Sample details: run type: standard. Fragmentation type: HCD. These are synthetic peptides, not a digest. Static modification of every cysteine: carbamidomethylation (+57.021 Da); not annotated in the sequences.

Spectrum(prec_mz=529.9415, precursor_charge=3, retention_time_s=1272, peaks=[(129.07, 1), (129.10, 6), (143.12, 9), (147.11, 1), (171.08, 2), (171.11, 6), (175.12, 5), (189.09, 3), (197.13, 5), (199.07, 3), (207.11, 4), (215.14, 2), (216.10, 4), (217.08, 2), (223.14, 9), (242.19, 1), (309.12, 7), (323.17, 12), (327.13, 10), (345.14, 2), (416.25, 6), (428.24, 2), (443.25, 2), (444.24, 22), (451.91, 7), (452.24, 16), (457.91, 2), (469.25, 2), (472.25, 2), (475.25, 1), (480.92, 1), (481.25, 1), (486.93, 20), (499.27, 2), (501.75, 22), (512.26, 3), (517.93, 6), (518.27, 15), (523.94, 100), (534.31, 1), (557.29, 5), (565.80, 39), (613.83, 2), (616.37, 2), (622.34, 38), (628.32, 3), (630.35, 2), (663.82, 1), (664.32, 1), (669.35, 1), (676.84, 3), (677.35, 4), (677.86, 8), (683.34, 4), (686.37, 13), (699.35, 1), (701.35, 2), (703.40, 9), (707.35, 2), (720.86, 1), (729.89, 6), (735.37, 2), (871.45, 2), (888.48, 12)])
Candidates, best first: {"ESQLKDLEAENRR": "99%"}
Chemical formula: C64H110N22O25; Intensity explained: 68%; Precursor neutral mass: 1586.803 Da; Stretches of unproven order: L7-E8, A9-E10, N11-R12
Marked peaks: 523.94 is p-H2O(3+) | 565.80 is y9(2+) | 622.34 is y10(2+) | 501.75 is y8(2+) | 444.24 is y7(2+) | 486.93 is y12(3+) | 686.37 is y11(2+) | 323.17 is y5(2+) | 327.13 is b3-H2O | 223.14 is y3(2+) | 677.86 is y11-NH3(2+) | 729.89 is y12(2+) | 175.12 is y1 | 683.34 is b6-H2O | 216.10 is SQ internal | 199.07 is b2-H2O | 189.09 is a2 | 628.32 is y5-NH3 | 457.91 is y11(3+) | 707.35 is b12(2+) | 345.14 is b3 | 613.83 is y10-NH3(2+) | 701.35 is b6 | 428.24 is y3-NH3 | 217.08 is b2 | 242.19 is LK internal